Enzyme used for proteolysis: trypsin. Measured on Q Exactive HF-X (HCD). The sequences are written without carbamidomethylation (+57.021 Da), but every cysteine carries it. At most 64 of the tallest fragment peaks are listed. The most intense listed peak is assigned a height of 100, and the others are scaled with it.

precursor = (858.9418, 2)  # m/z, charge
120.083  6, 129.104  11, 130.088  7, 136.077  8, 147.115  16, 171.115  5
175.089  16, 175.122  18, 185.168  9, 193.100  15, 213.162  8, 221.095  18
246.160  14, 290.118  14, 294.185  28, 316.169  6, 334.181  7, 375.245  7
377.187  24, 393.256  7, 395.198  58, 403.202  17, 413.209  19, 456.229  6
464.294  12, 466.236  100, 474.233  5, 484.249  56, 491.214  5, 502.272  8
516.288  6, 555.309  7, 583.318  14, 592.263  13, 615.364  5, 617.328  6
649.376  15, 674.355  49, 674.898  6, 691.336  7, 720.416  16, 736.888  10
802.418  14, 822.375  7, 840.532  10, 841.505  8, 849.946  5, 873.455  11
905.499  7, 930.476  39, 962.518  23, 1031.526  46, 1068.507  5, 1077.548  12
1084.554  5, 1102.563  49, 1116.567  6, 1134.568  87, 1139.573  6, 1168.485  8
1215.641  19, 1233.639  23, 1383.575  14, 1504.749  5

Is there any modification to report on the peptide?
Yep: cyclisation to pyroglutamate on the N-terminus.

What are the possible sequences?
1. (pyro)-QVTTAVGDGGQAGQAVFK (almost certain)

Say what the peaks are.
147.115,y_1
294.185,y_2
393.256,y_3
464.294,y_4
649.376,y_6
720.416,y_7
905.499,y_9
962.518,y_10
1077.548,y_11
1134.568,y_12
1233.639,y_13
617.328,y_13^2
413.209,b_4
484.249,b_5
583.318,b_6
1068.507,b_12
129.104,y_1-18
130.088,y_1-17
375.245,y_3-18
1116.567,y_12-18
193.100,b_2-18
395.198,b_4-18
466.236,b_5-18
849.946,precursor-18^2
171.115,int(AV)
120.083,imm. F

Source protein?
Thioredoxin reductase (trxB, A0A2R7ZY51, Carnobacterium divergens), residues 287 to 304 (shared; other genes: 1).